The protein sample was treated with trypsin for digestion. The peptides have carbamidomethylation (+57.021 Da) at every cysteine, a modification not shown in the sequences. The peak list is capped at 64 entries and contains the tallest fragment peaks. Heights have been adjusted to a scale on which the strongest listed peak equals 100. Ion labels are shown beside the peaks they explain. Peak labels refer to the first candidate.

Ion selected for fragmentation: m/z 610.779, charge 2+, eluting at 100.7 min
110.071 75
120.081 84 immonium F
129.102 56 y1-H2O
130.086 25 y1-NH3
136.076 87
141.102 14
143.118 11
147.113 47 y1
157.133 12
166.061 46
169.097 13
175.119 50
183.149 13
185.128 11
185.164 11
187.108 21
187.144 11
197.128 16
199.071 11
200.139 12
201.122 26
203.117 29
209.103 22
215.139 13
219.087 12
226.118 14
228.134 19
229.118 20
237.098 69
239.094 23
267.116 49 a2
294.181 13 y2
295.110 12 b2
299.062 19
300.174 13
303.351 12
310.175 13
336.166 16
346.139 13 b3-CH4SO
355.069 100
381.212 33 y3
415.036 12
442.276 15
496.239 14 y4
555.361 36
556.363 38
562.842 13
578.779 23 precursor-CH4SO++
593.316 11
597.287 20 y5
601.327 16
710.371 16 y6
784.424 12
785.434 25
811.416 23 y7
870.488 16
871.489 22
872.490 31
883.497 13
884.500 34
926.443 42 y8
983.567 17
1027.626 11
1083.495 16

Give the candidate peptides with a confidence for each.
M(ox)FDTLTDSFK, very high, 99%

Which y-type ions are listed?
y1, y2, y3, y4, y5, y6, y7 and y8.

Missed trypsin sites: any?
It has none.

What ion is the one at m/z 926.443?
The peak at m/z 926.443 is the ion y8, which here means the last 8 residues (DTLTDSFK), charge 1+.

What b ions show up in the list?
b2.